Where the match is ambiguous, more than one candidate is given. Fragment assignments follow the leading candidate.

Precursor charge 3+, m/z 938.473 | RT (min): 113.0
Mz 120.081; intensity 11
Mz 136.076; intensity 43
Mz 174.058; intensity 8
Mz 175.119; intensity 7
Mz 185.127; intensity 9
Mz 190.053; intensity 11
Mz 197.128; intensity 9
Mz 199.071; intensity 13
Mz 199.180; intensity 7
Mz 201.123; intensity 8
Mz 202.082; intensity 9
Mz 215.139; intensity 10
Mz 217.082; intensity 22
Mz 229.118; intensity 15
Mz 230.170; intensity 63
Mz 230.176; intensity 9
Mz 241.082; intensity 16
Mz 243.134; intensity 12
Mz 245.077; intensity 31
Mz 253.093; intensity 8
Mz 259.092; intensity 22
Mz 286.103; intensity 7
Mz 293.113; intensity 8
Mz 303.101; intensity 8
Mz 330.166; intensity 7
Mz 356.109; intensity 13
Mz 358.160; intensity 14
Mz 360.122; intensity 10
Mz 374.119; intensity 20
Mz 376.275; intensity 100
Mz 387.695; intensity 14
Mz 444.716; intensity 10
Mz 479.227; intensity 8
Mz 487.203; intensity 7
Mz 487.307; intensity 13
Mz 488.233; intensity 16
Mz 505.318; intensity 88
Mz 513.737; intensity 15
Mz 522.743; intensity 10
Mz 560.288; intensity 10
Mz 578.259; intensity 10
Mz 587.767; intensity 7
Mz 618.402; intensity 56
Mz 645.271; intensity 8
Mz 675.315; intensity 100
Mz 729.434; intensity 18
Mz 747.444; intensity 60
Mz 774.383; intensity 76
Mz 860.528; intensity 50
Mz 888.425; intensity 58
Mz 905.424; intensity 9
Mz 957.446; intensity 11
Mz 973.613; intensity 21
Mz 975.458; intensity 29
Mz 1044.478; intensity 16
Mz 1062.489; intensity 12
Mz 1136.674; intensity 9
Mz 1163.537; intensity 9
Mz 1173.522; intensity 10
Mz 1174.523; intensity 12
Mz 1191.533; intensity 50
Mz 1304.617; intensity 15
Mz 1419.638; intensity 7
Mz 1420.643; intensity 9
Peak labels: 376.275 = y1 +K(tmt); 505.318 = y2 +E; 618.402 = y3 +L; 747.444 = y4 +E; 860.528 = y5 +I; 973.613 = y6 +L; 487.307 = y6 2+; 1136.674 = y7 +Y; 560.288 = b3 +(tmt)-SNE; 675.315 = b4 +D; 774.383 = b5 +V; 888.425 = b6 +N; 975.458 = b7 +S; 1062.489 = b8 +S; 1191.533 = b9 +E; 1304.617 = b10 +L; 1419.638 = b11 +D; 729.434 = y4-H2O; 957.446 = b7-H2O; 1044.478 = b8-H2O; 1173.522 = b9-H2O; 1163.537 = a9; 199.071 = int(SE-H2O); 201.123 = int(LD-CO); 202.082 = int(NS); 215.139 = int(EL-CO); 217.082 = int(SE); 229.118 = int(LD); 241.082 = int(EE-H2O); 243.134 = int(EL); 245.077 = int(ED); 259.092 = int(EE); 293.113 = int(EY); 330.166 = int(SEL); 356.109 = int(DEE-H2O); 358.160 = int(ELD); 374.119 = int(DEE); 487.203 = int(ELDE); 136.076 = imm Y; 230.170 = tag ion; 1174.523 = b9-H2O 13C; 1420.643 = b11 13C
Rank 1: (tmt)-SNEDVNSSELDEEYLIELEK(tmt) (99%)
Mods: a TMT 6/10/11-plex tag on the N-terminus and a TMT 6/10/11-plex tag on K20; Monoisotopic mass: 2812.3908 Da; Intensity explained: 85%; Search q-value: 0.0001; Organism: Homo sapiens; Precursor neutral mass: 2812.397 Da; Residues the ladder does not order: S1-E3

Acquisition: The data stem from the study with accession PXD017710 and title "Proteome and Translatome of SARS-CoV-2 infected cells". Origin (species): Homo sapiens. Conditions of this sample: run type: fraction series; material: cells; fraction: 1. Digestion: trypsin. Recorded with HCD fragmentation (instrument: Q Exactive HF).